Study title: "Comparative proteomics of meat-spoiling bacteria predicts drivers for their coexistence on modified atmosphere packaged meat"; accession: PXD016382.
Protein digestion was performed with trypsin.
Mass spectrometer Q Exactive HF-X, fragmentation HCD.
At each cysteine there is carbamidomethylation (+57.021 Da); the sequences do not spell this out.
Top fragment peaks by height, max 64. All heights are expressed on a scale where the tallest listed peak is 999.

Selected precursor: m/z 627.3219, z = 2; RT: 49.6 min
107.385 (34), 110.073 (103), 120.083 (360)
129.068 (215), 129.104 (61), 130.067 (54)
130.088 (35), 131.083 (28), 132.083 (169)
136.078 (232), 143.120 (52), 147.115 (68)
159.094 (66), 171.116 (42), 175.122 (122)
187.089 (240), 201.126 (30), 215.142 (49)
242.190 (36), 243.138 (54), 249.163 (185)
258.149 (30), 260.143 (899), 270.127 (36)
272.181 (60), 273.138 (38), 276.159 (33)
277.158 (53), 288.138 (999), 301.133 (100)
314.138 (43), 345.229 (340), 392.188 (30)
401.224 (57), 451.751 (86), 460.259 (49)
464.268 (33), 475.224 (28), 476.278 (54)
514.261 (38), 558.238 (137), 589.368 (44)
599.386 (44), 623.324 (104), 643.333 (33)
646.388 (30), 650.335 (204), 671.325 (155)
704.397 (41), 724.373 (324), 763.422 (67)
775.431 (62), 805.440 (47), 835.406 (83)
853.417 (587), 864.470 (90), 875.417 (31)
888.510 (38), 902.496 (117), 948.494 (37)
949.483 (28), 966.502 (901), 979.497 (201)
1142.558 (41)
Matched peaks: 175.12 (y(1) +R) | 345.23 (y(3) +GL) | 460.26 (y(4) +D) | 623.32 (y(5) +Y) | 724.37 (y(6) +T) | 853.42 (y(7) +E) | 966.50 (y(8) +I) | 288.14 (b(2) +TW) | 401.22 (b(3) +I) | 835.41 (y(7)-H2O) | 948.49 (y(8)-H2O) | 949.48 (y(8)-NH3) | 270.13 (b(2)-H2O) | 260.14 (a(2)) | 143.12 (GL-CO internal) | 171.12 (GL internal) | 215.14 (IE-CO internal) | 243.14 (IE internal) | 136.08 (Y immonium) | 159.09 (W immonium)
Best match: TWIETYDGLR
Reliability: 99%
Modified residues: none
Theoretical neutral mass: 1252.6088 Da
Precursor mass error: +16.3 ppm
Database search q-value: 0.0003
Protein: Acyl-CoA thioesterase (yneP, A0A1D2KRE0)
Location: 79-88
Protein's organism: Brochothrix thermosphacta
Neutral mass: 1252.629 Da
Residues the ladder does not order: T1-W2, G8-L9